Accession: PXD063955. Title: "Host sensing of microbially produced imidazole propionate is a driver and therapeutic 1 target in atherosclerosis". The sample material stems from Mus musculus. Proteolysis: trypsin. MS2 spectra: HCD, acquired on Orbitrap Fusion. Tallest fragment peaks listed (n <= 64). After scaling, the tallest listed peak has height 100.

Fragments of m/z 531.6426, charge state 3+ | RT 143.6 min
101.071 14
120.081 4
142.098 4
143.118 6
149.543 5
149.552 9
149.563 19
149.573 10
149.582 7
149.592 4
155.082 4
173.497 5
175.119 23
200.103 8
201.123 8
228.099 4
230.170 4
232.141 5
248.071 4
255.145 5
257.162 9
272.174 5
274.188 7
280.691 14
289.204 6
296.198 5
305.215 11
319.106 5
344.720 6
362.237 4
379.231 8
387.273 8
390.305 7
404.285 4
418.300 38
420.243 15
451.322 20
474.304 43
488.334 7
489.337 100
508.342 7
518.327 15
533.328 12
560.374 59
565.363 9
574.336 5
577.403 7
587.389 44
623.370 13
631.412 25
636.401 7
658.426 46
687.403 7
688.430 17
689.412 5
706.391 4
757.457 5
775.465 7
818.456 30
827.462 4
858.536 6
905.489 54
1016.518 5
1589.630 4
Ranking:
#1 (tmtpro)-LAAQSC(cam)ALSLVR (very high, 99%)
Chemical formula: C62[13C]7H122N18[15N]2O20S | Mass error: +1.2 ppm | Intensity explained: 63% | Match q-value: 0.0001 | From protein: ATP-dependent RNA helicase A (Dhx9, O70133) | Species: Mus musculus | Residues the ladder does not order: none
Peak annotations:
101.071 14 [immonium Q]
120.081 4 [?]
142.098 4 [?]
143.118 6 [?]
149.543 5 [?]
149.552 9 [?]
149.563 19 [?]
149.573 10 [?]
149.582 7 [?]
149.592 4 [?]
155.082 4 [?]
173.497 5 [?]
175.119 23 [y1]
200.103 8 [int(AQ)]
201.123 8 [int(LS)]
228.099 4 [?]
230.170 4 [?]
232.141 5 [?]
248.071 4 [int(SC(cam))]
255.145 5 [?]
257.162 9 [y2-NH3]
272.174 5 [?]
274.188 7 [y2]
280.691 14 [?]
289.204 6 [?]
296.198 5 [?]
305.215 11 [intact tag]
319.106 5 [int(SC(cam)A)]
344.720 6 [?]
362.237 4 [?]
379.231 8 [?]
387.273 8 [y3]
390.305 7 [a1]
404.285 4 [?]
418.300 38 [b1]
420.243 15 [?]
451.322 20 [?]
474.304 43 [y4]
488.334 7 [?]
489.337 100 [b2]
508.342 7 [?]
518.327 15 [?]
533.328 12 [?]
560.374 59 [b3]
565.363 9 [?]
574.336 5 [?]
577.403 7 [?]
587.389 44 [y5]
623.370 13 [?]
631.412 25 [?]
636.401 7 [?]
658.426 46 [y6]
687.403 7 [?]
688.430 17 [b4]
689.412 5 [?]
706.391 4 [?]
757.457 5 [b5-H2O]
775.465 7 [b5]
818.456 30 [y7]
827.462 4 [?]
858.536 6 [?]
905.489 54 [y8]
1016.518 5 [y9-NH3]
1589.630 4 [?]